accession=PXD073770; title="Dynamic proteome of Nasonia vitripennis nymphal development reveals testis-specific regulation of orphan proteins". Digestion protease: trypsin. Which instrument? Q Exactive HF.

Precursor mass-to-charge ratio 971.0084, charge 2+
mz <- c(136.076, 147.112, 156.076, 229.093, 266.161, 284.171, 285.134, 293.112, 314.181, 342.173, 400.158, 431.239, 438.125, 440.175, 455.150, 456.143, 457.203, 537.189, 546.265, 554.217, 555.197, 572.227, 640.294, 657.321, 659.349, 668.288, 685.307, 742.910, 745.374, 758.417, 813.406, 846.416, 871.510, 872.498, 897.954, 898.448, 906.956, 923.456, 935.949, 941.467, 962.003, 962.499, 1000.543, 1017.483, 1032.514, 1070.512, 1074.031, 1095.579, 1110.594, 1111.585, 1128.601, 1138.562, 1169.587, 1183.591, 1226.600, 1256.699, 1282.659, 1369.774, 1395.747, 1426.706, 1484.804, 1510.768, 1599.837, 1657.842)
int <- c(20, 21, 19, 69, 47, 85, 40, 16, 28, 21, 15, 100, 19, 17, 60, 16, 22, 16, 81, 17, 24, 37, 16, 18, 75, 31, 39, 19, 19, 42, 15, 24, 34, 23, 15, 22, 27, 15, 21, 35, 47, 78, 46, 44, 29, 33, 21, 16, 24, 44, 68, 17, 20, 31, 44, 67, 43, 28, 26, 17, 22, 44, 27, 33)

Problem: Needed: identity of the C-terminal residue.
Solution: Lysine, written K.

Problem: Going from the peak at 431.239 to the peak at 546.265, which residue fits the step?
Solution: The step is 115.026; aspartate (D) has residue mass 115.027 and matches it.

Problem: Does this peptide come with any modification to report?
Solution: None to report.

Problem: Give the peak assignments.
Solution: y3 = 431.24, y2 = 284.17, y4 = 546.27, precursor-NH3++ = 962.50, y5 = 659.35, b3 = 229.09, y9 = 1128.60, y10 = 1256.70, precursor-H2O++ = 962.00, y2-H2O = 266.16, y8 = 1000.54, b14 = 1510.77, y9-NH3 = 1111.59, b12 = 1282.66, y6 = 758.42, FH internal = 285.13, b7 = 685.31, b6 = 572.23, b9 = 941.47, y7 = 871.51, b15 = 1657.84, b10 = 1070.51, b11 = 1183.59, b7-NH3 = 668.29, y11 = 1369.77, a4 = 314.18, y13 = 1599.84, b13 = 1395.75, b6-NH3 = 555.20, y9-H2O = 1110.59, b5 = 457.20, y12 = 1484.80, y1 = 147.11, b4 = 342.17, y12++ = 742.91, a7 = 657.32, b5-NH3 = 440.18, b6-H2O = 554.22, b16++ = 897.95, b9-H2O = 923.46, b8 = 813.41, DFH internal = 400.16

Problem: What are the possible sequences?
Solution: GGNLDDLKQELVIDFHK 0.99
Likely also present: EGGNDYEIYESDLTVGHSVTGPDDTLK, charge 3, m/z 971.11; its peaks: y7 = 745.37, y8 = 846.42, y10 = 1032.51, y12 = 1226.60, y14 = 1426.71